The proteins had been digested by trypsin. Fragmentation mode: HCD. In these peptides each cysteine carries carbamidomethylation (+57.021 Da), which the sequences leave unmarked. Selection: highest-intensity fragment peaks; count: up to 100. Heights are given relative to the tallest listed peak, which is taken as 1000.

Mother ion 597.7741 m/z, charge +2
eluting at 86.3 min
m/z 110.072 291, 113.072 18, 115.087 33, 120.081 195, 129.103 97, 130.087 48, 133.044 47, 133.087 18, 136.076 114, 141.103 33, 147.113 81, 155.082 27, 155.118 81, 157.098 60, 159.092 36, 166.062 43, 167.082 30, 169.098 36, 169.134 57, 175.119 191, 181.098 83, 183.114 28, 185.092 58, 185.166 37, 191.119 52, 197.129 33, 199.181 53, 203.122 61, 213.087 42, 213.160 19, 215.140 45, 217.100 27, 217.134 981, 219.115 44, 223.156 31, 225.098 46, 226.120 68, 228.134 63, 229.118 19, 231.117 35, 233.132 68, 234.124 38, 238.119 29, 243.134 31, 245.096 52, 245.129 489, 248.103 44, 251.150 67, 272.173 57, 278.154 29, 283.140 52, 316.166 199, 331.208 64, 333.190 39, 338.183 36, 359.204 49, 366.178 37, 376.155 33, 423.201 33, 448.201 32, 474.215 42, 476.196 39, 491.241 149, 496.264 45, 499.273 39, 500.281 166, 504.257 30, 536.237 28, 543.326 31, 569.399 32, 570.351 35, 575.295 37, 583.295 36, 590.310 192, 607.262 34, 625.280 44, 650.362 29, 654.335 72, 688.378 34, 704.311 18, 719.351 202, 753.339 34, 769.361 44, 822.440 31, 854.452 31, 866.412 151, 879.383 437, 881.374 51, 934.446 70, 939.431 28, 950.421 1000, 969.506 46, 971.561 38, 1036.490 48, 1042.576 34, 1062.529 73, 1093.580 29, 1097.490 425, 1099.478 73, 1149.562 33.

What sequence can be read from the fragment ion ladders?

Neutral precursor mass: 1193.534 Da, from m/z 597.7741 at charge 2+.

y ladder, read from the C-terminal end, beginning with water plus a proton (19.018):
y1 175.119: +156.101 = R
y ion 331.208: +156.089 = possibly R, or G + V
y ion 491.241: +160.033 = C(+57.02)
y ion 590.310: +99.069 = V
y ion 719.351: +129.041 = E
y ion 879.383: +160.032 = C(+57.02)
y ion 950.421: +71.038 = A
y ion 1097.490: +147.069 = F
From the last y ion up to MH+: 97.05 = P

b-ion ladder, read starting at the N-terminus, from a single proton (1.007):
b2 245.129: +244.122 = possibly F + P, or L/I + M
b3 316.166: +71.037 = A
b4 476.196: +160.030 = C(+57.02)
b6 704.311: +228.115 = possibly D + L/I, or E + V

Sequence with mass gaps: PFACEVC(156.089 Da)R.

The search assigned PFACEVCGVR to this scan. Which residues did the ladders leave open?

156.089: GV, 156.090 by calculation
Its calculated mass is 1193.532 Da, and the precursor gives 1193.534.

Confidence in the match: almost certain
Peak assignments: y1 at 175.12, y3 at 331.21, y4 at 491.24, y5 at 590.31, y6 at 719.35, y7 at 879.38, y8 at 950.42, y9 at 1097.49, b2 at 245.13, b3 at 316.17, b4 at 476.20, b6 at 704.31, y4-NH3 at 474.22, a2 at 217.13, a4 at 448.20, int(GV-CO) at 129.10, int(GV) at 157.10, int(FA-CO) at 191.12, int(FA) at 219.12, int(EV) at 229.12, F immonium at 120.08, C(cam) immonium at 133.04